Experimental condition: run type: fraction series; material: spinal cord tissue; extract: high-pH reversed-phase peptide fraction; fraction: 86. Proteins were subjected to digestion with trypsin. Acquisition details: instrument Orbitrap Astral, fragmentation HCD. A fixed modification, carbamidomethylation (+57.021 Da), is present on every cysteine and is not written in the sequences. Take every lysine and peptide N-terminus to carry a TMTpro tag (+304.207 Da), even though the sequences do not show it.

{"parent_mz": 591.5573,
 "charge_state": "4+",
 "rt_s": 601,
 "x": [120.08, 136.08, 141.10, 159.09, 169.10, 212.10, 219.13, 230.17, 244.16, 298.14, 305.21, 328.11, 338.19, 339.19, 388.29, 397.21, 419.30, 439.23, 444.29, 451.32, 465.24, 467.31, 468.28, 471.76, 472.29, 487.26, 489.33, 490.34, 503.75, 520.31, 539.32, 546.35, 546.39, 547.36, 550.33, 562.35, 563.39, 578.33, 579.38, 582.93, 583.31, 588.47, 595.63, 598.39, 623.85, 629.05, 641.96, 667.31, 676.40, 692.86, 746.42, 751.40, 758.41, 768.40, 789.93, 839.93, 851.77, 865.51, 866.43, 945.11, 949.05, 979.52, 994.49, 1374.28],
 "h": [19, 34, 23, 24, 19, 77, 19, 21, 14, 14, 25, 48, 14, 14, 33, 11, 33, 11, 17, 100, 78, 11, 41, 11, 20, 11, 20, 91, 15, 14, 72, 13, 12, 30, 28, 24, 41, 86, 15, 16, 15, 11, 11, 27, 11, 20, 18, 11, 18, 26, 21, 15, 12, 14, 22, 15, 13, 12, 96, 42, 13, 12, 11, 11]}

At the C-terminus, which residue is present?
K = lysine.

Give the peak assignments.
[(451.32, "y1"), (866.43, "b5"), (465.24, "y5-NH3++"), (539.32, "b2"), (328.11, "int PDD"), (468.28, "b1"), (136.08, "Imm-Y"), (598.39, "y2"), (692.86, "y9++"), (305.21, "tag ion"), (120.08, "Imm-F"), (751.40, "b4"), (758.41, "y3"), (979.52, "b6"), (439.23, "int PNIN")]

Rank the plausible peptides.
1. YAPDDIPNINSTCFK	99%

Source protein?
Afadin (AFDN, P55196), residues 858 to 872.

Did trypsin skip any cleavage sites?
None present.

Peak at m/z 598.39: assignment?
The peak at m/z 598.39 comes from y2, that is, the last 2 residues (FK), charge 1+.

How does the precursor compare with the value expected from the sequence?
Error -5.2 ppm vs. calculated m/z 591.5604.